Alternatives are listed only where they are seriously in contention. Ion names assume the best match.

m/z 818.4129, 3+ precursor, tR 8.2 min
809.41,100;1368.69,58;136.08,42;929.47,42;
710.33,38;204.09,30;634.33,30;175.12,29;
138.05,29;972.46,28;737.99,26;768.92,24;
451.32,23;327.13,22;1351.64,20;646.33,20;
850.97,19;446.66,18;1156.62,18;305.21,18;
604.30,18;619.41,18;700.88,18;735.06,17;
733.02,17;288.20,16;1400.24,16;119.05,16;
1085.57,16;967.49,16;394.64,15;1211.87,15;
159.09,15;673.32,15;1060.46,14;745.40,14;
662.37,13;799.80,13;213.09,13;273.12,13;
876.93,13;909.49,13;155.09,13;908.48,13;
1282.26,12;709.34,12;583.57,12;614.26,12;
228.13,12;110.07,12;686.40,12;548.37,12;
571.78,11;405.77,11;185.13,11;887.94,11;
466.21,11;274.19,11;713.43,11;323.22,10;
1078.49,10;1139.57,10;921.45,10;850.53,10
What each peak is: y1 at 175.12 | y2 at 274.19 | y6 at 686.40 | y8 at 929.47 | y10 at 1156.62 | y12 at 1368.69 | b3 at 710.33 | b4 at 809.41 | b5 at 972.46 | b6 at 1085.57 | y10-NH3 at 1139.57 | y12-NH3 at 1351.64 | b3-CH4SO at 646.33 | b4-CH4SO at 745.40 | b5-CH4SO at 908.48 | internal-PDN at 327.13 | imm(Y) at 136.08 | whole tag at 305.21
Likeliest peptide: (tmtpro)-M(ox)EEVYLPDNINEGQVQVR
Estimated probability: 99%
Close rivals: none in contention
Precursor error: -2.4 ppm
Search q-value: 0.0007
Precursor neutral mass: 2452.217 Da
Residues the ladder does not order: M1-E3, P7-D8, N9-I10, N11-E12, G13-Q16

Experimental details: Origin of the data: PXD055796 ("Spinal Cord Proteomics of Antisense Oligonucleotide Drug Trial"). Sample species: Homo sapiens. Recorded for this sample: run type: fraction series; material: spinal cord tissue; extract: high-pH reversed-phase peptide fraction; fraction: 54. The peptides come from proteins digested with trypsin. The fragmentation method was HCD, and the measurements were made on Orbitrap Astral.